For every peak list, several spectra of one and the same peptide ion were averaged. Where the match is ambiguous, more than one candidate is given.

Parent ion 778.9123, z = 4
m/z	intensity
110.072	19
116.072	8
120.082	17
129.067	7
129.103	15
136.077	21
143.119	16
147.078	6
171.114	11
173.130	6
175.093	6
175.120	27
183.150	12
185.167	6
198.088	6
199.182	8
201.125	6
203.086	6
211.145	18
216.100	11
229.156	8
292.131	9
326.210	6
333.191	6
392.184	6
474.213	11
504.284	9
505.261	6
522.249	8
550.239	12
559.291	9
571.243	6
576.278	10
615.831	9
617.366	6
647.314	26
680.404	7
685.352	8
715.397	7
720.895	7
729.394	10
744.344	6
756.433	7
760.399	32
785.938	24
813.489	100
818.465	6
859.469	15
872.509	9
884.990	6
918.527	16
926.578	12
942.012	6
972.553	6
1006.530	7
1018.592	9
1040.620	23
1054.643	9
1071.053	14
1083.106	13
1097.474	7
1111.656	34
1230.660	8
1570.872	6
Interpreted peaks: 120.082 -> imm F, 175.120 -> y1, 216.100 -> y4-NH3++, 292.131 -> b3, 333.191 -> y3, 504.284 -> internal-FIN[+0.9840]K, 571.243 -> internal-PTNEE, 576.278 -> y5, 615.831 -> y11++, 647.314 -> y6, 729.394 -> b14++, 760.399 -> y7, 785.938 -> b15++, 859.469 -> y8, 884.990 -> b17++, 942.012 -> b18++, 972.553 -> y9, 1006.530 -> b19++, 1071.053 -> b20++, 1570.872 -> b15
Best match: SGFIN[+0.9840]KEGTRPAVVIPTNEELVIAQDASR (90%)
PTMs: deamidation on N5
Chemical formula: C135H222N38O46
Calculated mass: 3111.6200 Da
Matched intensity: 32%
Bonds covered: 13 of 28
From protein: Acetate kinase (ackA, P0A6A3)
Location: 369-397
Organism: Escherichia coli

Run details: This sample is of Escherichia coli origin. Fragmentation used: HCD.